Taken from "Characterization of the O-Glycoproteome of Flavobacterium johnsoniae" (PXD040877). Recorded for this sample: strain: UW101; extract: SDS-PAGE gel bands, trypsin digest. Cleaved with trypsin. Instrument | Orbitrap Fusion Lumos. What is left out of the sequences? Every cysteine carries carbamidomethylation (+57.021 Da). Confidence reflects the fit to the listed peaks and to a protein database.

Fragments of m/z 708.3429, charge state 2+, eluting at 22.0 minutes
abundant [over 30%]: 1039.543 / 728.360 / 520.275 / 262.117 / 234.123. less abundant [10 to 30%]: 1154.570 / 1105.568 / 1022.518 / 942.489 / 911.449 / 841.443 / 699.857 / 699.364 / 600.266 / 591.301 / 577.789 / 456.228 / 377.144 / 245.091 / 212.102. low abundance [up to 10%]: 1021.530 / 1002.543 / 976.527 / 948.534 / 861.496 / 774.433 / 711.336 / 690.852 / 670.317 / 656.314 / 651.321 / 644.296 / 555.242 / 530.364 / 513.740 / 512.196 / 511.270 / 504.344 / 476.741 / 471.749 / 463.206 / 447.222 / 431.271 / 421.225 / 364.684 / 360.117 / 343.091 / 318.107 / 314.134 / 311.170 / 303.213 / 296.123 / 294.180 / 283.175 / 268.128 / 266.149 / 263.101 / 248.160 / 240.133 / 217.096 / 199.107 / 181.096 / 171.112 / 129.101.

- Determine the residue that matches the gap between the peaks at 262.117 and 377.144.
  A residue mass of 115.027, that of aspartate (D), matches the observed gap of 115.027.

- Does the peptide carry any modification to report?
  Nope.

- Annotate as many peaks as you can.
  y2 +RK	303.213
y3 +Q	431.271
y4 +C	591.301
y5 +H	728.360
y5^2	364.684
y6 +I	841.443
y6^2	421.225
y7 +T	942.489
y7^2	471.749
y8 +P	1039.543
y8^2	520.275
y9 +D	1154.570
y9^2	577.789
y10^2 +F	651.321
b2 +NF	262.117
b3 +D	377.144
y1-H2O	129.101
y5-NH3	711.336
y8-H2O	1021.530
y8-NH3	1022.518
y8-H2O^2	511.270
b2-NH3	245.091
b3-NH3	360.117
b6-H2O	670.317
a2	234.123
internal PT-CO	171.112
internal PT-H2O	181.096
internal PT	199.107
internal FD	263.101
internal DPT-H2O	296.123
internal DPT	314.134

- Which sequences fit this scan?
  NFDPTIHCQRK (0.99)

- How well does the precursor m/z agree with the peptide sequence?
  Theoretical m/z 708.3461; mass error -4.5 ppm.

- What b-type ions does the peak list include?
  b2 and b3.

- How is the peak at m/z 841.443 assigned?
  The peak at m/z 841.443 belongs to y6, i.e. the last 6 residues (IHCQRK), charge 1+.

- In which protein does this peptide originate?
  GTP cyclohydrolase (Fjoh_2421, A5FH77), residues 356 to 366.